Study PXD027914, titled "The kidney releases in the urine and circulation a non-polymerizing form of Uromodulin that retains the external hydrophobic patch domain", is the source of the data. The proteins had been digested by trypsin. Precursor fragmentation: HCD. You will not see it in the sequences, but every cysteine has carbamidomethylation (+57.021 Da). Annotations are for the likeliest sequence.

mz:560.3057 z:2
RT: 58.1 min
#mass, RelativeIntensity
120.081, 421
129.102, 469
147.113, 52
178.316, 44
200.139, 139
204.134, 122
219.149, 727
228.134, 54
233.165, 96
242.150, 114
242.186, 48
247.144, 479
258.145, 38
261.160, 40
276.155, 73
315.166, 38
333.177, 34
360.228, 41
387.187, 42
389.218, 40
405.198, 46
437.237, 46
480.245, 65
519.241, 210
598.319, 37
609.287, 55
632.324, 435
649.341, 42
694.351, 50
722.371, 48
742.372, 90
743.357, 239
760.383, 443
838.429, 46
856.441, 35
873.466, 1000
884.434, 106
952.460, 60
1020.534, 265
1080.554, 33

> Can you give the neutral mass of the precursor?
By the relation M = (m/z − 1.00728) × 2, M is 1118.597 Da.

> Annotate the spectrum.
{"y1": 147.113, "y2": 276.155, "y3": 405.198, "y4": 519.241, "y5": 632.324, "y6": 760.383, "y7": 873.466, "y7^2+": 437.237, "y8": 1020.534, "b2": 247.144, "b3": 360.228, "y1-H2O": 129.102, "y2-H2O": 258.145, "y3-H2O": 387.187, "y6-H2O": 742.372, "y6-NH3": 743.357, "y7-NH3": 856.441, "a2": 219.149, "int. LN-CO": 200.139, "int. LN": 228.134, "int. FL-CO": 233.165, "int. LQ": 242.150, "int. FL": 261.160, "int. FLQ": 389.218, "imm F": 120.081}

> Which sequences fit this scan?
1) VFLQLNEEK (confidence 99%)

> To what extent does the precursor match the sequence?
Expected m/z 560.3059; deviation -0.3 ppm.

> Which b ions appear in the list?
b2 and b3.

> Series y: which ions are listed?
y1, y2, y3, y4, y5, y6, y7 and y8.